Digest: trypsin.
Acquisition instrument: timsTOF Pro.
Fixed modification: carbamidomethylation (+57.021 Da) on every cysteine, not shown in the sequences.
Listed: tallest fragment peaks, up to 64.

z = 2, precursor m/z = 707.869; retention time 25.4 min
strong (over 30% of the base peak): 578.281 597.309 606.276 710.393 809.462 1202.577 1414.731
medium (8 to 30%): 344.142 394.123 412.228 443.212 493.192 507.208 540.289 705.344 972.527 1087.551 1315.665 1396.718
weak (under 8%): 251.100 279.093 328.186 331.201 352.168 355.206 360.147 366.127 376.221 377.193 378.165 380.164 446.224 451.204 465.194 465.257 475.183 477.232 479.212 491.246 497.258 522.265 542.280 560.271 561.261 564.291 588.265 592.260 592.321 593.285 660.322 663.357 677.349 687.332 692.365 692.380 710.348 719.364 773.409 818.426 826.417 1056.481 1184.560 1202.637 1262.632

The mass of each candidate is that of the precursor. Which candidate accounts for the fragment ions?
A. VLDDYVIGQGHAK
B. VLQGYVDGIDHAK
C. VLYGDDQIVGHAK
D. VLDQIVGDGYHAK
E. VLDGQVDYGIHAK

VLDDYVIGQGHAK, labeled A. Matched b and y ions by option: 15 for A, 3 for B, 5 for C, 5 for D and 5 for E.

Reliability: 99%
Fragment assignments:
355.206 → y3
412.228 → y4
540.289 → y5
597.309 → y6
710.393 → y7
809.462 → y8
972.527 → y9
1087.551 → y10
1202.577 → y11
1315.665 → y12
328.186 → b3
443.212 → b4
606.276 → b5
705.344 → b6
818.426 → b7
1184.560 → y11-H2O
593.285 → y11-NH3++
588.265 → b5-H2O
687.332 → b6-H2O
578.281 → a5
677.349 → a6
1414.731 → p
344.142 → internal LDD
376.221 → internal YVI
378.165 → internal DYV
380.164 → internal GQGH
394.123 → internal DDY
491.246 → internal DYVI
493.192 → internal DDYV
507.208 → internal LDDY